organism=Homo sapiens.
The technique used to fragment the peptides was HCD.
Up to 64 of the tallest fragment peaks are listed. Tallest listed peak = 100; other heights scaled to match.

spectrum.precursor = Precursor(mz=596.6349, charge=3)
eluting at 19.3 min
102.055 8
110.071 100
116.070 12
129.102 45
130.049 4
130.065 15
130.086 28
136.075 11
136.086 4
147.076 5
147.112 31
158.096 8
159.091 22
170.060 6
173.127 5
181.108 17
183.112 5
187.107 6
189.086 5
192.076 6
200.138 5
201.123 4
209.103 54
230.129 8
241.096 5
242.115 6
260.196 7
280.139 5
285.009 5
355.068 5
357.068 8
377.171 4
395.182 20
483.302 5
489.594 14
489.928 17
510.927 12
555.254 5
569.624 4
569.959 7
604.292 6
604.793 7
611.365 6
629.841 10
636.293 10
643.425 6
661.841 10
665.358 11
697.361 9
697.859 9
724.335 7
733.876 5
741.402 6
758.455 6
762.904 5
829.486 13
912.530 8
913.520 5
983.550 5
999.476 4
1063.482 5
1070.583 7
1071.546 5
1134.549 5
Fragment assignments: 147.11 y1 +K | 260.20 y2 +I | 643.43 y5 +RIN | 758.46 y6 +D | 829.49 y7 +A | 661.84 y12++ | 697.36 y13++ +A | 510.93 y14+++ +H | 395.18 b3 +WAH | 129.10 y1-H2O | 130.09 y1-NH3 | 912.53 y8-CH4SO | 629.84 y12-CH4SO++ | 665.36 y13-CH4SO++ | 377.17 b3-H2O | 189.09 b3-H2O++ | 636.29 b6-H2O | 230.13 a2 | 280.14 int. AHA | 110.07 immonium H | 159.09 immonium W | 697.86 y13++ 13C
Plausible peptides:
1. WAHASTSAM[Oxidation]ADRINIK [90%]
Molecular formula: C76H122N24O24S
Calculated mass: 1786.8785 Da
Intensity explained: 53%
Measured neutral mass: 1786.883 Da